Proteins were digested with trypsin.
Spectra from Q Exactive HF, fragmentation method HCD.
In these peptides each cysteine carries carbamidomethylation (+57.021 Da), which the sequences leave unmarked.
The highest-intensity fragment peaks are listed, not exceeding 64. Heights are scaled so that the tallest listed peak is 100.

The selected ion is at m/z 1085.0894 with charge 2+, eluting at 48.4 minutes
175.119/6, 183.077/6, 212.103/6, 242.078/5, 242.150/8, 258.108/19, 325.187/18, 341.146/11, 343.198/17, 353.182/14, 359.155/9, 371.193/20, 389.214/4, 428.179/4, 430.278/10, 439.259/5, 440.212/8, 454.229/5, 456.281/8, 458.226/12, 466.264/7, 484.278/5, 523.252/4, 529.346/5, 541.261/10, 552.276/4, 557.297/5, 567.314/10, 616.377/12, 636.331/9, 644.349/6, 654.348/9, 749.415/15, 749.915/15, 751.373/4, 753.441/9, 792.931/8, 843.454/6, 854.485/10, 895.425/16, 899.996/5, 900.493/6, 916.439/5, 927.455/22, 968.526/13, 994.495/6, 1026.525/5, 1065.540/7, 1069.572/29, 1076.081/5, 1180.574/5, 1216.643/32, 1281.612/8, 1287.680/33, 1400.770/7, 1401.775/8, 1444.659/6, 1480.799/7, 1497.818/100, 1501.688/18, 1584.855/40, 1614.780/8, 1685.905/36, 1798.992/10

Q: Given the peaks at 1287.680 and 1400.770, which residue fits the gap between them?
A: Gap 113.090: leucine or isoleucine (L/I), residue mass 113.084.

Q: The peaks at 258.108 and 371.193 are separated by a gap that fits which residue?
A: For a gap of 113.085, the match is leucine or isoleucine (L/I), with residue mass 113.084.

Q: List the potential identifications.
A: EAGLLTSPIAFTNTHSVGVVR
Estimated confidence: firm

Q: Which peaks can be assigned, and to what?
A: 175.119 -> y(1), 430.278 -> y(4), 529.346 -> y(5), 616.377 -> y(6), 753.441 -> y(7), 854.485 -> y(8), 968.526 -> y(9), 1069.572 -> y(10), 1216.643 -> y(11), 1287.680 -> y(12), 644.349 -> y(12)++, 1400.770 -> y(13), 1497.818 -> y(14), 749.415 -> y(14)++, 1584.855 -> y(15), 792.931 -> y(15)++, 1685.905 -> y(16), 843.454 -> y(16)++, 1798.992 -> y(17), 899.996 -> y(17)++, 258.108 -> b(3), 371.193 -> b(4), 484.278 -> b(5), 1480.799 -> y(14)-NH3, 183.077 -> b(2)-H2O, 353.182 -> b(4)-H2O, 466.264 -> b(5)-H2O, 567.314 -> b(6)-H2O, 654.348 -> b(7)-H2O, 343.198 -> a(4), 456.281 -> a(5), 1076.081 -> parent-H2O++, 242.150 -> internal-AGL, 749.915 -> y(14)++ iso1, 900.493 -> y(17)++ iso1, 1401.775 -> y(13) iso1

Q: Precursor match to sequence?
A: Error +2.4 ppm vs. calculated m/z 1085.0868.

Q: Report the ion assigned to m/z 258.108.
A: m/z 258.108 = b(3); the first 3 residues (EAG), charge 1+.

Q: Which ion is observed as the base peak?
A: Ion y(14) is the peak at m/z 1497.818: the last 14 residues (PIAFTNTHSVGVVR), charge 1+.